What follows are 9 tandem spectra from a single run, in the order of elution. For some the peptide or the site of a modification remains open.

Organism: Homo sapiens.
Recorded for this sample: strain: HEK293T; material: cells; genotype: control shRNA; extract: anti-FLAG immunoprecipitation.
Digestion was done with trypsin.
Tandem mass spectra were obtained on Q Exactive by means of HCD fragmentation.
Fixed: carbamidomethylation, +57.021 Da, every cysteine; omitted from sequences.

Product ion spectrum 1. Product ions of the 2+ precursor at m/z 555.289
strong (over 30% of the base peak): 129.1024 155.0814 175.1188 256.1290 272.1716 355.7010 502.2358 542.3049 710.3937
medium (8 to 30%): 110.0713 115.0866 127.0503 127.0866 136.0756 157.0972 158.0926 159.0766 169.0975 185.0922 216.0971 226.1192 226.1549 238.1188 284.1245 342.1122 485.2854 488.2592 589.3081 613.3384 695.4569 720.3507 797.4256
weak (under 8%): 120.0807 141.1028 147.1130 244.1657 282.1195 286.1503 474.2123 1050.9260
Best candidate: TGGPSPAGPAAAR, high
Modified residues: none
Formula: C46H76N16O16
Calculated monoisotopic mass: 1108.5625 Da
Matched intensity: 43%
Observed mass: 1108.563 Da
Interpreted peaks:
175.1188	y1 +R
485.2854	y5
542.3049	y6 +G
613.3384	y7 +A
710.3937	y8 +P
355.7010	y8++
797.4256	y9 +S
159.0766	b2 +TG
216.0971	b3 +G
158.0926	y1-NH3
226.1192	internal PAG
238.1188	internal SPA-H2O
256.1290	internal SPA

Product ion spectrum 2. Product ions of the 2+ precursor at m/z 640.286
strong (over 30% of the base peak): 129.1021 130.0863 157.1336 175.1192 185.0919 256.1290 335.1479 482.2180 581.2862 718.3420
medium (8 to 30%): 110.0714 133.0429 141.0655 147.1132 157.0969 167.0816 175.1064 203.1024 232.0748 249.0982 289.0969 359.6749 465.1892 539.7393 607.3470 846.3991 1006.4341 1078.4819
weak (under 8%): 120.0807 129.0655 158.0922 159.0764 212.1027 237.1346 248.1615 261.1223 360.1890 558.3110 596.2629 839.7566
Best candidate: TTACQHVFCR, high
Modified residues: only the fixed ones
Formula: C52H82N18O16S2
Calculated monoisotopic mass: 1278.5598 Da
Matched intensity: 66%
Observed mass: 1278.557 Da
Interpreted peaks:
175.1192	y1 +R
335.1479	y2 +C
482.2180	y3 +F
581.2862	y4 +V
718.3420	y5 +H
359.6749	y5++
846.3991	y6 +Q
1006.4341	y7 +C
203.1024	b2 +TT
158.0922	y1-NH3
465.1892	y3-NH3
185.0919	b2-H2O
256.1290	b3-H2O
175.1064	a2
232.0748	internal AC
237.1346	internal HV
289.0969	internal CQ
110.0714	imm. H
120.0807	imm. F
133.0429	imm. C(cam)

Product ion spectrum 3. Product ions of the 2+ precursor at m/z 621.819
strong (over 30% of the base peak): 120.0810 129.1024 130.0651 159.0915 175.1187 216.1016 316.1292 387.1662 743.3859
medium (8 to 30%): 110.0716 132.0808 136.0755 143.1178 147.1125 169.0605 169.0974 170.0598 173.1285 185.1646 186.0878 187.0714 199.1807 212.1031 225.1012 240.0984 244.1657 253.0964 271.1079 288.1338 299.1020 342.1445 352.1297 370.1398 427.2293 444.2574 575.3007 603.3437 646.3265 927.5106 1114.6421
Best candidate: WEALPAMPTAR, high
Modified residues: none
Formula: C56H87N15O15S
Calculated monoisotopic mass: 1241.6227 Da
Matched intensity: 49%
Observed mass: 1241.623 Da
Interpreted peaks:
175.1187	y1 +R
444.2574	y4 +PTA
575.3007	y5 +M
646.3265	y6 +A
743.3859	y7 +P
927.5106	y9 +AL
316.1292	b2 +WE
387.1662	b3 +A
427.2293	y4-NH3
288.1338	a2
169.0974	internal PA
159.0915	imm. W

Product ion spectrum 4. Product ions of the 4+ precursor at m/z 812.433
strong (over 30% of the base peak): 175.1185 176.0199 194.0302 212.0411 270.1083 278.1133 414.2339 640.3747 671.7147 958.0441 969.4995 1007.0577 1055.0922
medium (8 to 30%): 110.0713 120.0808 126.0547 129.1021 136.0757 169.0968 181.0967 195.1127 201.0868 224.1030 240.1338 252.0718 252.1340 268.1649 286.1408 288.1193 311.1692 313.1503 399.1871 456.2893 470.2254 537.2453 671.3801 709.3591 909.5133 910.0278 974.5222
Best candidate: ESAAPAAAPTAEAPPPSVVTRPEPQALPSPAIR, fairly high
Modified residues: none
Formula: C143H232N40O46
Calculated monoisotopic mass: 3245.7044 Da
Matched intensity: 34%
Observed mass: 3245.703 Da
Interpreted peaks:
175.1185	y1 +R
456.2893	y4 +PAI
640.3747	y6 +PS
909.5133	y17++
958.0441	y18++ +P
671.3801	y19+++ +P
1055.0922	y20++ +P
288.1193	b3 +ESA
270.1083	b3-H2O
240.1338	internal AAP
311.1692	internal AAPA
399.1871	internal PTAE
470.2254	internal PTAEA

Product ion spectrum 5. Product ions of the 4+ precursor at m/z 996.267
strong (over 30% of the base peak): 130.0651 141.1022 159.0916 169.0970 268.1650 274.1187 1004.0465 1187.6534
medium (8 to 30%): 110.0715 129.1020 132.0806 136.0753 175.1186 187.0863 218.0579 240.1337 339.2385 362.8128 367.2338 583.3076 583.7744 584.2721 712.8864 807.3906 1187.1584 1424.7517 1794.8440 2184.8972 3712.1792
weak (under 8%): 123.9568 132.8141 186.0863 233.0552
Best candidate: INNAHTIGCNAVSWAPAVVPGSLIDHPSGQKPNYIKR, low
Observed mass: 3981.039 Da
Interpreted peaks:
175.1186	y1 +R
1424.7517	y12
712.8864	y12++
1004.0465	y18++
1187.1584	y22++
583.7744	b11++
240.1337	internal APA
268.1650	internal PAV
367.2338	internal PAVV
583.3076	internal PGSLID
110.0715	imm. H
136.0753	imm. Y
159.0916	imm. W
584.2721	b11++ iso1
1187.6534	y22++ iso1

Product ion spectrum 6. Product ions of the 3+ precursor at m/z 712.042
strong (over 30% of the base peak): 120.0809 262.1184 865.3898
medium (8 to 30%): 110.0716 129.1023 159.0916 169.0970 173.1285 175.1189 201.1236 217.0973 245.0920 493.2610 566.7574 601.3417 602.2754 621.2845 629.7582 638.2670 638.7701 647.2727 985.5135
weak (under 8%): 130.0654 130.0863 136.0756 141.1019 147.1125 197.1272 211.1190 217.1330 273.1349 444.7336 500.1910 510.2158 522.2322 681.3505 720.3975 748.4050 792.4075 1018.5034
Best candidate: ARPYLFSNSLPPAVVGCASK, fairly high
Modified residues: only the fixed ones
Formula: C96H152N26O27S
Calculated monoisotopic mass: 2133.1041 Da
Matched intensity: 38%
Observed mass: 2133.104 Da
Interpreted peaks:
147.1125	y1 +K
522.2322	y5
444.7336	y9++
985.5135	y10 +P
493.2610	y10++
601.3417	b5
748.4050	b6 +F
129.1023	y1-H2O
130.0863	y1-NH3
211.1190	b2-NH3
1018.5034	b9-H2O
120.0809	imm. F
136.0756	imm. Y

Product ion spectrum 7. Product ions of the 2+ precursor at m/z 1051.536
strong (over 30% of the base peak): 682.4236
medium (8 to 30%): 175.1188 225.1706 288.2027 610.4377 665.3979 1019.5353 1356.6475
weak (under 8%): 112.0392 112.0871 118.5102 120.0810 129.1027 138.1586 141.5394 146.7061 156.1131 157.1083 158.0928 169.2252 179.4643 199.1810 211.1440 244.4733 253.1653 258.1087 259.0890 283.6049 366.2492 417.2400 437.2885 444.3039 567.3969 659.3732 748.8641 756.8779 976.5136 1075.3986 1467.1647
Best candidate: RLLALDPMM(+15.99)EQEIEEIR, low; alternatively RLLALDPM(+15.99)MEQEIEEIR, low
The site of the modification is ambiguous.
Observed mass: 2101.057 Da
Interpreted peaks, assuming the first:
175.1188	y1 +R
288.2027	y2 +I
659.3732	y5 +IEE
567.3969	b5
682.4236	b6 +D
157.1083	y1-H2O
158.0928	y1-NH3
1356.6475	y11-CH4SO
253.1653	b2-NH3
366.2492	b3-NH3
437.2885	b4-NH3
665.3979	b6-NH3
1019.5353	prec-CH4SO++
258.1087	internal EQ
112.0871	imm. R-NH3

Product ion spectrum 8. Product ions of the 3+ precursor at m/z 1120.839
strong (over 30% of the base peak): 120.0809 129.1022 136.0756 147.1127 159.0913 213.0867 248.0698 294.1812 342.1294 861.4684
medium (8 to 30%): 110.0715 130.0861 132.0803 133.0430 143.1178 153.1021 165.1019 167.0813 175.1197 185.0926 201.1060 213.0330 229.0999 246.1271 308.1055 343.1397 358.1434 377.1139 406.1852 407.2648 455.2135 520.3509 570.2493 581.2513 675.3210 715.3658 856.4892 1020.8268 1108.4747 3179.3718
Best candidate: SCWPPNHQTPMEEFCIIQEDPDELLFK, fairly high
Modified residues: only the fixed ones
Formula: C149H218N36O47S3
Calculated monoisotopic mass: 3359.4937 Da
Matched intensity: 74%
Observed mass: 3359.495 Da
Interpreted peaks:
147.1127	y1 +K
294.1812	y2 +F
407.2648	y3 +L
520.3509	y4 +L
861.4684	y7 +PDE
248.0698	b2 +SC
129.1022	y1-H2O
130.0861	y1-NH3
185.0926	internal DP-CO
201.1060	internal PM-CO
213.0867	internal DP
229.0999	internal PM
308.1055	internal FC
342.1294	internal EDP
358.1434	internal PME
455.2135	internal PDEL
675.3210	internal PPNHQT
715.3658	internal PDELLF
110.0715	imm. H
120.0809	imm. F
133.0430	imm. C(cam)
159.0913	imm. W

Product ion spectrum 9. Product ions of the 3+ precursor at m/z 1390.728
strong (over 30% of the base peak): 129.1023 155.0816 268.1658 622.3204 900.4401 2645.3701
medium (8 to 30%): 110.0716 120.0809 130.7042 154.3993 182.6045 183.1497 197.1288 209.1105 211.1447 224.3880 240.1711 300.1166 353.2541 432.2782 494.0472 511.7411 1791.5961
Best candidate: LPGISETAMIFAGVDVTKEPIPVLPTVHYNMGGIPTNYK, low
Observed mass: 4169.162 Da
Interpreted peaks:
622.3204	y5
211.1447	b2 +LP
268.1658	b3 +G
900.4401	b9
129.1023	y1-H2O
183.1497	a2
240.1711	a3
155.0816	internal PG
197.1288	internal PV
110.0716	imm. H
120.0809	imm. F